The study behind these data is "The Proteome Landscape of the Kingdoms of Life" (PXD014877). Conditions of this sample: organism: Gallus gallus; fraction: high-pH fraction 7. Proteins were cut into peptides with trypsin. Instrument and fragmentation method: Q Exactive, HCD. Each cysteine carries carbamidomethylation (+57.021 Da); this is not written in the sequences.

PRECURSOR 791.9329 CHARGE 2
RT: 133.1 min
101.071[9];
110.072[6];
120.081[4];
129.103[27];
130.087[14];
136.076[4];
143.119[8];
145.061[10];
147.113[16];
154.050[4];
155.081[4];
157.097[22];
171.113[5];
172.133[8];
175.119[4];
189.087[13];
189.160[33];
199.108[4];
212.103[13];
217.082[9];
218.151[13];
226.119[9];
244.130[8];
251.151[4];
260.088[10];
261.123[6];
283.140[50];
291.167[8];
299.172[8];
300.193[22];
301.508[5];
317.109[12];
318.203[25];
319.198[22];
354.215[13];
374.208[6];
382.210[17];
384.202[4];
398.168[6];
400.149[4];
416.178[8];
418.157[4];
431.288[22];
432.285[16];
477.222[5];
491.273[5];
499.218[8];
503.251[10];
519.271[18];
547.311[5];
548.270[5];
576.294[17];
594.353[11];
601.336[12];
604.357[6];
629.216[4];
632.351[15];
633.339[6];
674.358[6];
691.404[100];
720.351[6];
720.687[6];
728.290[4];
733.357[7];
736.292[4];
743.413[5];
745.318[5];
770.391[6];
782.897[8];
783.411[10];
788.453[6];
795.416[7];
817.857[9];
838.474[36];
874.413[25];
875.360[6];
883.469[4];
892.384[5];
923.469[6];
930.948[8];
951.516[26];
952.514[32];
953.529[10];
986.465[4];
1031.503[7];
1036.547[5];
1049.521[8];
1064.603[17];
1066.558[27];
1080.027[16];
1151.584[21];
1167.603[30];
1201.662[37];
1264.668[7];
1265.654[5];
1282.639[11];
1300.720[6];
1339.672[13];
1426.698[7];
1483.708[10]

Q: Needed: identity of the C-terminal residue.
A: Lysine [K].

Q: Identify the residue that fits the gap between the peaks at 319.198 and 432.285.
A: The gap is 113.087, which matches leucine or isoleucine (L/I), residue mass 113.084.

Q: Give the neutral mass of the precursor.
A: Computed: 1581.851 Da. Method: (m/z − 1.00728) × 2.

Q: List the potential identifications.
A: PNAVHLYQLDITAK
Reliability: 0.99

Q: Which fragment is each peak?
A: immonium Q at 101.071; immonium H at 110.072; y1-H2O at 129.103; y1-NH3 at 130.087; immonium Y at 136.076; y1 at 147.113; b2 at 212.103; y2 at 218.151; b3 at 283.140; y3 at 319.198; a4 at 354.215; b4 at 382.210; y4 at 432.285; a5 at 491.273; b5 at 519.271; y5 at 547.311; b10^2 at 576.294; y10^2 at 601.336; a6 at 604.357; b6 at 632.351; b12-H2O^2 at 674.358; y13^2 at 743.413; precursor-NH3^2 at 783.411; y7 at 788.453; b7 at 795.416; b8 at 923.469; y8 at 951.516; b9 at 1036.547; y9 at 1064.603; b10 at 1151.584; y10 at 1201.662; b11 at 1264.668; y11 at 1300.720

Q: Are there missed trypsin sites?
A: No missed sites.

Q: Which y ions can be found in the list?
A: y1, y2, y3, y4, y5, y7, y8, y9, y10, y11 and y13.